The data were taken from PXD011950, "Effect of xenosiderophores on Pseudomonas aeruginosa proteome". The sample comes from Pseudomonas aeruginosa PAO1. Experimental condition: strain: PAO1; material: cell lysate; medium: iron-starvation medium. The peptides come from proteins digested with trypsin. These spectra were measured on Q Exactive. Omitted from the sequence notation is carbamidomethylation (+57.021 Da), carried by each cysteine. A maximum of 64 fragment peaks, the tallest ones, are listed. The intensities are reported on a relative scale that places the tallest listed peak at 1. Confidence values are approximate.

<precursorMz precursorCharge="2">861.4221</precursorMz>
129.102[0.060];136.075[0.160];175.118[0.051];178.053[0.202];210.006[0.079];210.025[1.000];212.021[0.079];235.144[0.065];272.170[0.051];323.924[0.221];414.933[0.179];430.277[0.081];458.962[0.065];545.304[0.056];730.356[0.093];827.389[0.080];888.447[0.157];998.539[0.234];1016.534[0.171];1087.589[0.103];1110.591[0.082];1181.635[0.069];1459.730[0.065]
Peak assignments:
y1	175.118
y4	430.277
y5	545.304
y8	888.447
y9	1016.534
y10	1087.589
y13	1459.730
y13 2+	730.356
y9-H2O	998.539
a2	235.144
Y immonium	136.075
ID: YVDEQAKDLDDALAR, 0.99
Modified residues: none
Elemental formula: C73H116N20O28
Calculated mass: 1720.8268 Da
Mass error: +1.7 ppm
Share of listed intensity explained: 36%
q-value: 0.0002
From protein: Urocanate hydratase (hutU, Q9HU83)
Organism: Pseudomonas aeruginosa
Precursor neutral mass: 1720.830 Da
Residues whose order the peaks leave open: Y1-V2, D3-Q5, D8-D10, A12-A14